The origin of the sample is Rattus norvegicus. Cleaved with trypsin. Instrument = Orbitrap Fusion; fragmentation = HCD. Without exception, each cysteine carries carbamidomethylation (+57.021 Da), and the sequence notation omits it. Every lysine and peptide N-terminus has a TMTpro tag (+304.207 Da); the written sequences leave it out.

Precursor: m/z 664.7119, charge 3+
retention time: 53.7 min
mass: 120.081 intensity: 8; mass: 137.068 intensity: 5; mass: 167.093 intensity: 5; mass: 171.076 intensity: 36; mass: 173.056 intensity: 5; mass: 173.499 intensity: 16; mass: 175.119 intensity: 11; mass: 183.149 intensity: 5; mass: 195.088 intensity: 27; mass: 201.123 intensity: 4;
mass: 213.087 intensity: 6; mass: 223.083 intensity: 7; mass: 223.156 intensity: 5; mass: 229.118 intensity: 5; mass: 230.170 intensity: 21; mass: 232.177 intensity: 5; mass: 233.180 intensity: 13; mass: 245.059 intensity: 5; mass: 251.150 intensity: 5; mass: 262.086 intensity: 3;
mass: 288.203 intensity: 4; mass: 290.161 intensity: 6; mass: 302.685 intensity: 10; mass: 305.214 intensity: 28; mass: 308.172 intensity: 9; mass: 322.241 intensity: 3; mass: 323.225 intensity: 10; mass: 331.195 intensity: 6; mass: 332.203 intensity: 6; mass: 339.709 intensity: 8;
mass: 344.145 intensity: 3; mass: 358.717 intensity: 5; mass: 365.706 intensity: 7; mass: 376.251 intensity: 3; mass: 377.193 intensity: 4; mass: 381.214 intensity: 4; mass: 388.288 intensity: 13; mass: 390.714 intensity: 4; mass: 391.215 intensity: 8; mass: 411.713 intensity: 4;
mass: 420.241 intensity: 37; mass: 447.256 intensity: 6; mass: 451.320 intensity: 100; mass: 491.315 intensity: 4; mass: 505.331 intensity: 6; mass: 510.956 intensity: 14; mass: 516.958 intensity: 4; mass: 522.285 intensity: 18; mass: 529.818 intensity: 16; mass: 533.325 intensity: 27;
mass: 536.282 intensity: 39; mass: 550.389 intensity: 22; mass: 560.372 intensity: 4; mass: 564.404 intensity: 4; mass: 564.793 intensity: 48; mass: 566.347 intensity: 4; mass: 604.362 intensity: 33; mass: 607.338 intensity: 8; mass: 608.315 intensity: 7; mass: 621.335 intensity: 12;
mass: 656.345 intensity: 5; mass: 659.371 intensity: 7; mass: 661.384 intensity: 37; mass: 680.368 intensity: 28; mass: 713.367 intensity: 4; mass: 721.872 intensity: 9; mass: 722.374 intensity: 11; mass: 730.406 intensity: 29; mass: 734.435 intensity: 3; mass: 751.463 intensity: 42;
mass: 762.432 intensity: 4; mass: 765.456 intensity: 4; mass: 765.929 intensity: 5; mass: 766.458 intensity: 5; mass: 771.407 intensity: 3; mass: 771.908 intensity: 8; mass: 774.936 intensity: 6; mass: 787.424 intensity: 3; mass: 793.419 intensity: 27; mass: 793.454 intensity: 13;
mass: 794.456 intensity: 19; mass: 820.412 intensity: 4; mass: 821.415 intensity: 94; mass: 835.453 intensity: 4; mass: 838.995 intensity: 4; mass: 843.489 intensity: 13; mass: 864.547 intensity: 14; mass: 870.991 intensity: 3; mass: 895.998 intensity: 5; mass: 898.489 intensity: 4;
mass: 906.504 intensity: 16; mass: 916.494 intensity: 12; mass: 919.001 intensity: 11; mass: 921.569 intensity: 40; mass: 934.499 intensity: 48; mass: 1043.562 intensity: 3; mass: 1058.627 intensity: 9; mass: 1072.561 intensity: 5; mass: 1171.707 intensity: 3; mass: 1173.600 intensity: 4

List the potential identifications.
DLAGCIHGLSNVK
Chance of being right: 0.99

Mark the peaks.
- HG-CO internal, 167.093
- HG internal, 195.088
- LS internal, 201.123
- IH-CO internal, 223.156
- IH internal, 251.150
- tag ion, 305.214
- IHG internal, 308.172
- b1+, 420.241
- y1+, 451.320
- a2+, 505.331
- y7++, 529.818
- b2+, 533.325
- b7++, 536.282
- y2+, 550.389
- b8++, 564.793
- b3+, 604.362
- b9++, 621.335
- b4+, 661.384
- b11++, 721.872
- b11++ isotope, 722.374
- y11++, 730.406
- y4-NH3+, 734.435
- y4+, 751.463
- b12++, 771.407
- a5+, 793.419
- b5+, 821.415
- y5+, 864.547
- a6+, 906.504
- b6-H2O+, 916.494
- y6+, 921.569
- b6+, 934.499
- y7+, 1058.627
- y8+, 1171.707

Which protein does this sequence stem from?
Isocitrate dehydrogenase [NADP], mitochondrial (Idh2, P56574), residues 414 to 426; the same sequence is also encoded elsewhere (other genes: 1).

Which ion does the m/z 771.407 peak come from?
It is b12++ at m/z 771.407: the first 12 residues (DLAGCIHGLSNV), charge 2+.

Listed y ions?
y1, y2, y4, y5, y6, y7, y8 and y11.

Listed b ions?
b1, b2, b3, b4, b5, b6, b7, b8, b9, b11 and b12.